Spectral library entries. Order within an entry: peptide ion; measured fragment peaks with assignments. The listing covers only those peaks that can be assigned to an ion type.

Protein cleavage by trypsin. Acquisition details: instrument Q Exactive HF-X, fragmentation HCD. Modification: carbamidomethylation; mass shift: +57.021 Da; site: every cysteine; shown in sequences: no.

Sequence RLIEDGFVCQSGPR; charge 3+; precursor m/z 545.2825
120.0827  936 F immonium
133.0450  184 C(cam) immonium
175.1216  143 y1
329.1974  184 y3
352.6666  136 y6(2+)
388.1703  157 internal VCQ
416.2305  407 y4
527.2689  133 y5-NH3
627.3563  175 b5
684.3766  676 b6
704.3238  999 y6
831.4473  828 b7
902.5215  208 a8
930.5182  214 b8
Chance of being right: 99%

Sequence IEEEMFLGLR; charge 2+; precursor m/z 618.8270
102.0568  106 E immonium
104.0544  46 M immonium
120.0827  144 F immonium
175.1216  202 y1
215.1422  812 a2
231.1000  69 internal EE-CO
241.0853  82 internal EE-H2O
243.1373  619 b2
259.0961  144 internal EE
284.2003  133 internal LGL
288.2072  50 y2
345.2290  310 y3
370.1299  70 internal EEE-H2O
372.1810  66 b3
388.1411  64 internal EEE
458.3145  237 y4
605.3853  373 y5
736.4277  374 y6
865.4708  374 y7
976.5014  88 y8-H2O
994.5167  999 y8
1105.5499  97 y9-H2O
1123.5613  371 y9
Chance of being right: 99%

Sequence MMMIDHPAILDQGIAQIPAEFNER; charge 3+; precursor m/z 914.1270
101.0728  37 Q immonium
104.0547  35 M immonium
120.0828  16 F immonium
141.1045  15 internal PA-CO
143.1198  21 internal GI-CO
169.0993  21 internal PA
171.1152  16 internal GI
175.1215  38 y1
200.1058  125 internal AQ
214.1580  28 internal QI-CO
235.0968  35 a2
242.1534  25 internal QI
244.0967  27 internal DQ
263.0919  56 b2
301.1182  32 internal DQG
313.1917  32 internal IAQ
357.1814  18 internal LDQ
370.2142  17 internal QGIA
394.1340  27 b3
414.2038  27 internal LDQG
418.2112  15 y3
431.7122  139 y7(2+)
488.2547  17 y8(2+)
565.2808  60 y4
694.3243  31 y5
698.8366  21 b12(2+)
718.3462  25 b13-H2O(2+)
718.8428  28 b13-H2O(2+) iso1
727.3450  151 b13(2+)
759.3085  33 b6
765.3632  44 y6
783.8881  28 b14(2+)
819.4072  21 b15(2+)
845.3865  27 y7-NH3
862.4171  999 y7
927.3975  18 b8
939.9807  18 b17(2+)
975.5034  113 y8
1040.4865  63 b9
1086.5404  25 y9-NH3
1103.5632  105 y9
1153.5706  50 b10
1174.6010  135 y10
1268.6040  49 b11
1396.6611  27 b12
1453.6840  99 b13
1566.7803  29 b14
1637.8079  23 b15
Chance of being right: 99%